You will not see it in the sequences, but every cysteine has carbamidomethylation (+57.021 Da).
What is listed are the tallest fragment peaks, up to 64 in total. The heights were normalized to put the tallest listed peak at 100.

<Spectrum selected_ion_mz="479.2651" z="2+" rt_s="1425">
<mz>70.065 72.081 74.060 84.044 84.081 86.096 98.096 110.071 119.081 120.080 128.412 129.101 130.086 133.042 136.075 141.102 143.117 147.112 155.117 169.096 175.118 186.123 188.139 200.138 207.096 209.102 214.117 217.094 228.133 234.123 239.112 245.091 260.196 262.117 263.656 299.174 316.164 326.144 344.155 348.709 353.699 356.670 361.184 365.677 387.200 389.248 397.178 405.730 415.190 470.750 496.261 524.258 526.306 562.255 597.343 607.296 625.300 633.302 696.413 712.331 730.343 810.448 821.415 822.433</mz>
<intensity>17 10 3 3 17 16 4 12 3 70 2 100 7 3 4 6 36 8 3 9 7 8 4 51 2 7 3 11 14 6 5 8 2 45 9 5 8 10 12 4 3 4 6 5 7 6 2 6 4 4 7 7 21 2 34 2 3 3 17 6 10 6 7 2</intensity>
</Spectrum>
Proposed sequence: FNVAHTLR
Confidence in the match: 0.99
Other candidates: none
Molecular formula: C43H68N14O11
Matched intensity: 46%
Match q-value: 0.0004
Protein match: Multifunctional protein CAD (CAD, P27708)
Taxon: Homo sapiens
Neutral mass: 956.516 Da
Peptide ends: one end was not made by the enzyme
Residues whose order the peaks leave open: T6-L7
Labelled peaks:
immonium F 120.080
b2 262.117
y5 597.343
y4 526.306
y6 696.413
immonium L/I 86.096
immonium H 110.071
b3-NH3 344.155
immonium V 72.081
y4^2+ 263.656
b2-NH3 245.091
int(NV-CO) 186.123
y1 175.118
int(AH) 209.102
b3 361.184
y7 810.448
y3 389.248
a2 234.123
y7^2+ 405.730
y5^2+ 299.174
int(HT) 239.112
y6^2+ 348.709
prec-NH3^2+ 470.750
b4-NH3 415.190
immonium T 74.060
int(NV) 214.117

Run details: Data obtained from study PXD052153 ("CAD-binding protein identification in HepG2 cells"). Sample organism: Homo sapiens. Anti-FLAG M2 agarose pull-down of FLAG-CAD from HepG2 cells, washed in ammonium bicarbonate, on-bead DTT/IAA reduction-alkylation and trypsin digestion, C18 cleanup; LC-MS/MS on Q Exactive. The sample: strain: HepG2; material: cell lysate; genotype: stable expression of FLAG-tagged CAD; treatment: pull-down with bait FLAG-CAD; extract: anti-FLAG M2 affinity purification, on-bead tryptic digest. Proteins were proteolysed with trypsin. Mass spectrometer Q Exactive, fragmentation HCD.